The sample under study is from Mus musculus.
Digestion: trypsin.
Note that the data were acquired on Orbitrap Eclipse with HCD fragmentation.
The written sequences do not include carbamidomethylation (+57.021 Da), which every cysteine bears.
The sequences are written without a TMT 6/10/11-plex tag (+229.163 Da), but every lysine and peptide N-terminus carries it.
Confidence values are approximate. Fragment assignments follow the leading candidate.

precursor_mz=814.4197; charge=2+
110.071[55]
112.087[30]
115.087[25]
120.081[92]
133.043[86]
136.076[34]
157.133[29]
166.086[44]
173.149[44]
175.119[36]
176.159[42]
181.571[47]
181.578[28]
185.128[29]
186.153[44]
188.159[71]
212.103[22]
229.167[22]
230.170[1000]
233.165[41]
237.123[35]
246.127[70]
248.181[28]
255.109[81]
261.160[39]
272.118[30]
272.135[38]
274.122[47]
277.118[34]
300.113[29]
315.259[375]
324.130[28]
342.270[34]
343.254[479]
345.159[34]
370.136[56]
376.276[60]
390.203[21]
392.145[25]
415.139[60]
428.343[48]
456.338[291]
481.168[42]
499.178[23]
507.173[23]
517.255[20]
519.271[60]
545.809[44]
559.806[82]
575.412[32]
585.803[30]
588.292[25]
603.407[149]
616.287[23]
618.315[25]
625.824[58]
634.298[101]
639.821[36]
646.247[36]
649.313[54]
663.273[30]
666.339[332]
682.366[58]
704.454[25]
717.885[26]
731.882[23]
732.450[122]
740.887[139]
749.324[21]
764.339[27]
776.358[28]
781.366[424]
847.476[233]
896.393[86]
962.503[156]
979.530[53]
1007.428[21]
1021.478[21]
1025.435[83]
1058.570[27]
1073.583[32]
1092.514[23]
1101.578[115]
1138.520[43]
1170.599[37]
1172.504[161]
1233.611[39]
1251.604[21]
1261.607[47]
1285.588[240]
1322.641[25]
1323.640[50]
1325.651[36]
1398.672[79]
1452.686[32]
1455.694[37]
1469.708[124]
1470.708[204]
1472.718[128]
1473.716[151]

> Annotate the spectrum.
- y1+, 166.086
- y2+, 237.123
- y5+, 666.339
- y6+, 781.366
- y7+, 896.393
- y8+, 1025.435
- y9+, 1172.504
- y10+, 1285.588
- b1+, 343.254
- b2+, 456.338
- b3+, 603.407
- b4+, 732.450
- b5+, 847.476
- b6+, 962.503
- b7++, 559.806
- b8++, 639.821
- b10++, 731.882
- y5-NH3+, 649.313
- y6-NH3+, 764.339
- y8-H2O+, 1007.428
- y10-H2O++, 634.298
- b7-NH3+, 1101.578
- b8-NH3+, 1261.607
- a1+, 315.259
- a2+, 428.343
- a3+, 575.412
- a4+, 704.454
- LA-CO internal, 157.133
- LA internal, 185.128
- IF-CO internal, 233.165
- CL-CO internal, 246.127
- IF internal, 261.160
- DR internal, 272.135
- CL internal, 274.122
- FE internal, 277.118
- CLA internal, 345.159
- IFE internal, 390.203
- FED internal, 392.145
- FEDD internal, 507.173
- immonium R-NH3, 112.087
- immonium F, 120.081
- immonium C(cam), 133.043
- whole tag, 230.170

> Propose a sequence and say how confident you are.
  IIFEDDRCLAF (prob. 99%)